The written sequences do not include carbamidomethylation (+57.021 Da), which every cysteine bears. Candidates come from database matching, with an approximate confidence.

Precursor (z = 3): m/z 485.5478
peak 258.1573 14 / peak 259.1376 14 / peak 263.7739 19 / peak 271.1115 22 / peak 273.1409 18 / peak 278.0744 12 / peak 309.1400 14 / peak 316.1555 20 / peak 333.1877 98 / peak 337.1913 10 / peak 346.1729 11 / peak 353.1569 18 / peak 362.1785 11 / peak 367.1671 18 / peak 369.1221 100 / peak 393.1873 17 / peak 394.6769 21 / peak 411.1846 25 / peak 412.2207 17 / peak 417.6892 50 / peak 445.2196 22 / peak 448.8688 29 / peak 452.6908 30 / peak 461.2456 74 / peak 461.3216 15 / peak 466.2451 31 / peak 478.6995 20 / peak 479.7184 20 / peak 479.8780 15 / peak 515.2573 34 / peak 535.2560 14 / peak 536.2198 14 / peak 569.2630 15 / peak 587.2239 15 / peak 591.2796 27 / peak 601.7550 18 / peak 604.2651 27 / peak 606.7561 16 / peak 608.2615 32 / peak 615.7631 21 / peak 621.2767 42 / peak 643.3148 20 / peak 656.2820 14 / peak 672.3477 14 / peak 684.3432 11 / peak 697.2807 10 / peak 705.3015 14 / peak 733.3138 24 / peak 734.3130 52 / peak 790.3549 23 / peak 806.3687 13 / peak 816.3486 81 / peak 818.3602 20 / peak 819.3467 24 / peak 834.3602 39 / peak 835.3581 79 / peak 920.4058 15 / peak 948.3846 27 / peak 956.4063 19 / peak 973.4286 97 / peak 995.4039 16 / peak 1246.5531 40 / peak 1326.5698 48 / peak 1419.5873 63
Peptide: (-18.01)-EPCLHGGTCQGTR
Conf.: fair, 70%
Observed mass: 1453.622 Da
Matched peaks: 258.1573 is y2-H2O+, 259.1376 is y2-NH3+, 316.1555 is y3-NH3+, 333.1877 is y3+, 353.1569 is y6-NH3++, 369.1221 is b3+, 411.1846 is internal CLH, 417.6892 is b8++, 461.2456 is y4+, 478.6995 is y9-NH3++, 479.8780 is precursor-NH3+++, 535.2560 is y10-NH3++, 621.2767 is y5+, 705.3015 is y6-NH3+, 733.3138 is b7+, 806.3687 is a8+, 816.3486 is b8-H2O+, 818.3602 is y8-H2O+, 819.3467 is y8-NH3+, 834.3602 is b8+, 956.4063 is y9-NH3+, 973.4286 is y9+, 1246.5531 is y11+, 1326.5698 is y12-NH3+

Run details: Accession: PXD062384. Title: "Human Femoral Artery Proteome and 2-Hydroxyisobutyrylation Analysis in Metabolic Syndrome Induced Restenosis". In terms of species, the sample is from Homo sapiens. Digestion protease: trypsin. Instrument | timsTOF Pro. Fragment peaks have been charge-reduced to 1+ wherever their charge could be determined.